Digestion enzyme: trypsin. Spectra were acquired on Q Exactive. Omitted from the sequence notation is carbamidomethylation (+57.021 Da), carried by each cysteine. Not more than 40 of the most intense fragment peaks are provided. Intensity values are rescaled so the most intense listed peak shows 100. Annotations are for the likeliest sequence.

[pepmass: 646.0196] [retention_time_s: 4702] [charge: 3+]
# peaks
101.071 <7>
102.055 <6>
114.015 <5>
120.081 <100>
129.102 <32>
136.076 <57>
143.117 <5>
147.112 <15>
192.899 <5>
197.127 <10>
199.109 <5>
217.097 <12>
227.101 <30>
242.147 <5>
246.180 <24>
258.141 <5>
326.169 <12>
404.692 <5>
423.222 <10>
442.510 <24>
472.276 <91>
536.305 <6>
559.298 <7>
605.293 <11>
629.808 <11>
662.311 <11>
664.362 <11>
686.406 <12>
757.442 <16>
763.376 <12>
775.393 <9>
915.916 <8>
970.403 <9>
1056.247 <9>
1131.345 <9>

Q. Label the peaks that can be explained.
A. 147.112 y1 +K | 246.180 y2 +V | 472.276 y4 +PE | 686.406 y6 +TI | 757.442 y7 +A | 242.147 b2 +QL | 662.311 b5 +YEQ | 775.393 b6 +L | 129.102 y1-H2O | 101.071 a1 | 227.101 PE internal | 258.141 SAV internal | 326.169 PEV internal | 102.055 immonium E | 120.081 immonium F | 136.076 immonium Y

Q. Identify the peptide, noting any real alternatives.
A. QLYEQLFSAVATIPEVK
Match confidence: 99%
Runners-up: -

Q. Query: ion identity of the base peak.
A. mz=120.081; ion=immonium F; description=the immonium ion of phenylalanine

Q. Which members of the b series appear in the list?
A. b2, b5 and b6.

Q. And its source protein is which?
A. Cation diffusion facilitator family transporter (HMPREF9195_01942, A0AA87NPA7, Treponema medium), residues 227 to 243.